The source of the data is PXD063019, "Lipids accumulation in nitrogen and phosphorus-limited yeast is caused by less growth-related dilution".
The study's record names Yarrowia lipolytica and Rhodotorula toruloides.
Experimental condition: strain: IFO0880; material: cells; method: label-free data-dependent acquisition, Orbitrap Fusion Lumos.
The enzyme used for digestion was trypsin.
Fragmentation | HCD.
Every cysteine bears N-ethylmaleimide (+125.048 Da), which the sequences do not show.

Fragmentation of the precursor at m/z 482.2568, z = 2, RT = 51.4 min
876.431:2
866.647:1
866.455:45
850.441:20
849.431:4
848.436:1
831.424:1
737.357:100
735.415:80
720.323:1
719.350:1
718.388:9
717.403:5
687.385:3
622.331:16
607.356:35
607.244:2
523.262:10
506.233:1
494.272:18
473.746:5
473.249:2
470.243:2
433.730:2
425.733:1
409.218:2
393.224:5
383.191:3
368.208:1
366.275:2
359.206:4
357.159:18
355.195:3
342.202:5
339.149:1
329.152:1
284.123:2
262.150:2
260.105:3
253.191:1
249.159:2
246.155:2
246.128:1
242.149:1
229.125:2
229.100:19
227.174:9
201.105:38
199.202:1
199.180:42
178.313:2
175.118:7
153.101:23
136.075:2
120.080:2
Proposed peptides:
#1 PMQLTFAR, probability 0.99
Mods: none; Calculated mass: 962.5008 Da; Precursor error: -1.8 ppm; Bond coverage: 7 of 7; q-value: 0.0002; Observed mass: 962.499 Da; Order not fixed by the main ion series: none
Fragment annotation:
120.080,Imm-F
175.118,y1
201.105,a2
229.100,b2
242.149,int(QL)
246.155,y2
260.105,int(MQ)
339.149,b3-18
357.159,b3
359.206,y6-18^2
368.208,y6^2
393.224,y3
433.730,y7^2
470.243,b4
473.249,prec-18^2
473.746,prec-17^2
494.272,y4
607.356,y5
717.403,y6-18
718.388,y6-17
735.415,y6
848.436,y7-18
849.431,y7-17
866.455,y7